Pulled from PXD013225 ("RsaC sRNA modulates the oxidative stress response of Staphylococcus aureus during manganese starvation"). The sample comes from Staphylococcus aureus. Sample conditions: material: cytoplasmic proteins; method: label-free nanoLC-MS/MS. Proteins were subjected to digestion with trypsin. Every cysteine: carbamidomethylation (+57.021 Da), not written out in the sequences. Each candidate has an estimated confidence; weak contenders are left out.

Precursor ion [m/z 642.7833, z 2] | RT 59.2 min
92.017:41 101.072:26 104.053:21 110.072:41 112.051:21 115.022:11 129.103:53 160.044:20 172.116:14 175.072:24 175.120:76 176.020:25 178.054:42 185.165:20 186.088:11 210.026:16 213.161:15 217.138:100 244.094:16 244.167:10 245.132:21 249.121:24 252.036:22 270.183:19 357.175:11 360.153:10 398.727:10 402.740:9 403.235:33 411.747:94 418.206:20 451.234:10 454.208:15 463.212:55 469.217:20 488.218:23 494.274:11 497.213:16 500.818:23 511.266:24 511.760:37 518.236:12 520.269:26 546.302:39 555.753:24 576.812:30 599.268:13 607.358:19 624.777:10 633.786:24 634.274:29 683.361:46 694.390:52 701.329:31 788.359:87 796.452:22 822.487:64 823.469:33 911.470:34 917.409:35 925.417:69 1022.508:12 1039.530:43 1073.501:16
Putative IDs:
#1 SSGQHSSYFER | 99%
Molecular formula: C54H77N17O20 | Intensity explained: 31% | From protein: Signal transduction protein TRAP (traP, Q7A2Q4) | Protein positions: 150-160 | Measured neutral mass: 1283.552 Da | Specificity: one end was not made by the enzyme
Marked peaks: 175.12 is y1 +R, 451.23 is y3 +FE, 701.33 is y5 +SY, 788.36 is y6 +S, 925.42 is y7 +H, 463.21 is y7++, 555.75 is y9++ +GQ, 599.27 is y10++ +S, 175.07 is b2 +SS, 360.15 is b4 +GQ, 497.21 is b5 +H, 454.21 is y7-H2O++, 518.24 is y8-H2O++, 469.22 is a5, 633.79 is p-H2O++, 634.27 is p-NH3++, 101.07 is imm. Q, 110.07 is imm. H